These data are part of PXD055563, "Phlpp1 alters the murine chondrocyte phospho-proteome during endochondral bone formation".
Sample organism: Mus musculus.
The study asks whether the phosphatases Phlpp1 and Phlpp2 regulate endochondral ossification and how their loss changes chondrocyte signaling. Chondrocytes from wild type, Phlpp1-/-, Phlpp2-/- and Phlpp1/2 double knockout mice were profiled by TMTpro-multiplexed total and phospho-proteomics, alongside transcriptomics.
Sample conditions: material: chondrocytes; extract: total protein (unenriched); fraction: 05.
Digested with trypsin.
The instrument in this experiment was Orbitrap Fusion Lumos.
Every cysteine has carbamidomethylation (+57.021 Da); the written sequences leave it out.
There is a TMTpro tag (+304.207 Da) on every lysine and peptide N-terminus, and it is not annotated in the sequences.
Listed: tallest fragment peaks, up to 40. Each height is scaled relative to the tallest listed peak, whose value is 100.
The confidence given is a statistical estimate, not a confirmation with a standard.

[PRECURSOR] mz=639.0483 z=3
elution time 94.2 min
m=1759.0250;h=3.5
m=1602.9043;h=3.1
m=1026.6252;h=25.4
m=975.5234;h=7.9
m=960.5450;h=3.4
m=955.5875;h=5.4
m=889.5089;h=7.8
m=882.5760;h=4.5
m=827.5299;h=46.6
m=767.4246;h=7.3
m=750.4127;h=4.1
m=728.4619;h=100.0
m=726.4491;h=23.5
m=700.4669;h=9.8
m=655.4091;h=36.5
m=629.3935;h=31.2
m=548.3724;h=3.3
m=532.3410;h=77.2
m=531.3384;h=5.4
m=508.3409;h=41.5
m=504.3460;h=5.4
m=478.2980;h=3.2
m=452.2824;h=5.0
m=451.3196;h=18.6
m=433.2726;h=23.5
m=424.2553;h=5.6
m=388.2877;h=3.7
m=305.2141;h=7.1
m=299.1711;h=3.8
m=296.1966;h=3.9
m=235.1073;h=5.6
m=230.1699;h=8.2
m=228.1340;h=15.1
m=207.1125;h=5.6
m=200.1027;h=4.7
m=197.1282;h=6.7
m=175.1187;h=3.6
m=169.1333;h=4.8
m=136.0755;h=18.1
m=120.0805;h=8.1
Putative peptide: QVPVVQAYAFGK
P(correct): 99%
Modified residues: only the fixed ones
Elemental formula: C78[13C]14H145N17[15N]4O22
Theoretical neutral mass: 1914.1224 Da
Matched intensity: 90%
Measured neutral mass: 1914.123 Da
Ions assigned: 120.08: immonium F; 136.08: immonium Y; 169.13: int. VP-CO; 197.13: int. VP; 200.10: int. QA; 207.11: int. AY-CO; 228.13: int. VQ; 235.11: int. AY; 296.20: int. VPV; 299.17: int. VQA; 305.21: cleaved tag; 424.26: int. PVVQ; 433.27: b1; 451.32: y1; 504.35: a2; 508.34: y2; 532.34: b2; 629.39: b3; 655.41: y3; 700.47: a4; 726.45: y4; 728.46: b4; 827.53: b5; 889.51: y5; 955.59: b6; 960.55: y6; 1026.63: b7